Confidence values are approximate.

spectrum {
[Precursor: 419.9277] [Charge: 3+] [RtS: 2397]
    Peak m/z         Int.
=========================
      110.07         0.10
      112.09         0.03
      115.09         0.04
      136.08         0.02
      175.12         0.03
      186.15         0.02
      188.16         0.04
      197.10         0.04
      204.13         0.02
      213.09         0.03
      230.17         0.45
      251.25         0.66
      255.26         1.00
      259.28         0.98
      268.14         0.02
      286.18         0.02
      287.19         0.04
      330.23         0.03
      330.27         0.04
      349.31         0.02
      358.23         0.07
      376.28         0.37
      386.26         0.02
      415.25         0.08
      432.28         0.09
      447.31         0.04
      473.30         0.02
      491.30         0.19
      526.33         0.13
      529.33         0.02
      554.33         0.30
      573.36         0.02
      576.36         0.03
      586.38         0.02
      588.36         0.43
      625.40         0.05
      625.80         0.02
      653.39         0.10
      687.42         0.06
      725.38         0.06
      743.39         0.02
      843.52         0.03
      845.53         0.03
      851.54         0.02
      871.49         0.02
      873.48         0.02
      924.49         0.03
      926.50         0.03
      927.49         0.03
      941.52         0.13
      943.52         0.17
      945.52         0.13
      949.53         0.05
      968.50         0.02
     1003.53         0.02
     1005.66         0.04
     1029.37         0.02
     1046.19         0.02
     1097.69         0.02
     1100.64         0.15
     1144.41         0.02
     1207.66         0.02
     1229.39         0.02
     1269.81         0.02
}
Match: (tmt)-GAGRVPDK(tmt)
Confidence in the match: 99%
Calculated monoisotopic mass: 1256.7607 Da
Precursor mass error: +0.5 ppm
Explained intensity: 32%
Cleavages seen: 7 of 7
Precursor neutral mass: 1256.761 Da
Order taken from the database: none
Marked peaks: y1 +K(tmt) at 376.28, y2 +D at 491.30, y3 +P at 588.36, y4 +V at 687.42, y5 +R at 843.52, b1 +(tmt)-G at 287.19, b2 +A at 358.23, b3 +G at 415.25, b4^2 +R at 286.18, y2-H2O at 473.30, b4-NH3 at 554.33, b5-NH3 at 653.39, a2 at 330.23, R-NH3 immonium at 112.09, intact tag at 230.17

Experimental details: Species: Mytilus galloprovincialis. Digestion: trypsin. Instrument used: LTQ Orbitrap Elite.